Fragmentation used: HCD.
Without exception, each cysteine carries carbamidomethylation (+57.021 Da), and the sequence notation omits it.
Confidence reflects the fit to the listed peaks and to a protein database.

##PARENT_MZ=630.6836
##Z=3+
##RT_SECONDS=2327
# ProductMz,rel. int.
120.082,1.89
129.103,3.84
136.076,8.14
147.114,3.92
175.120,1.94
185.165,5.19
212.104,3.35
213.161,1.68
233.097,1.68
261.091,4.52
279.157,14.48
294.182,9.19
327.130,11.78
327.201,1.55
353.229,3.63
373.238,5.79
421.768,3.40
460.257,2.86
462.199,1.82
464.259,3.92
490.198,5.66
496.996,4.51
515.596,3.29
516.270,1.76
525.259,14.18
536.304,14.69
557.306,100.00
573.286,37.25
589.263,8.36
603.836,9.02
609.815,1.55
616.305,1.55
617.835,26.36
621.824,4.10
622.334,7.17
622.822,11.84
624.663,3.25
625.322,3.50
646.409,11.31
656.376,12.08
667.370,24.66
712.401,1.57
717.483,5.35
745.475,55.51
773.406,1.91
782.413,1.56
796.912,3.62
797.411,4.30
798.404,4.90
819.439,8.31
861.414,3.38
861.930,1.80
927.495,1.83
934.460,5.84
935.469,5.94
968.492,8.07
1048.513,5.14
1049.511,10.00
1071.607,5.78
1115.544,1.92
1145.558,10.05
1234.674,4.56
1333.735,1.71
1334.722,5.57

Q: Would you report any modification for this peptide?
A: No, nothing to report.

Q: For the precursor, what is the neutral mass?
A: Subtract 1.00728 from the m/z and multiply the result by 3: 1889.029 Da.

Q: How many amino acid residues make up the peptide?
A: The peptide is 17 residues long.

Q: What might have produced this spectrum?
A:
- PVRPPVVPNDYVPSPTR | very strong

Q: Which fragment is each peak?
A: [(136.08, "Imm-Y"), (175.12, "y1"), (212.10, "int(PN)"), (279.16, "y5 2+"), (294.18, "int(PPV)"), (327.13, "int(PND)"), (353.23, "b3"), (373.24, "b7 2+"), (421.77, "b8 2+"), (460.26, "y4"), (490.20, "int(PNDY)"), (536.30, "b10 2+"), (557.31, "y5"), (573.29, "y10 2+"), (589.26, "int(PNDYV)"), (617.84, "b11 2+"), (622.82, "y11 2+"), (646.41, "b6"), (656.38, "y6"), (667.37, "b12 2+"), (717.48, "a7"), (745.48, "b7"), (819.44, "y7"), (934.46, "y8"), (935.47, "y8 M+1"), (1048.51, "y9"), (1071.61, "b10"), (1145.56, "y10"), (1234.67, "b11"), (1333.74, "b12")]

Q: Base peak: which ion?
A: m/z 557.306 is due to y5, that is, the last 5 residues (PSPTR), charge 1+.

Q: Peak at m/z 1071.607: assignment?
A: m/z 1071.607 represents b10, namely the first 10 residues (PVRPPVVPND), charge 1+.

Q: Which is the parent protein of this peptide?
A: Abl interactor 2 (ABI2, Q9NYB9), residues 203 to 219.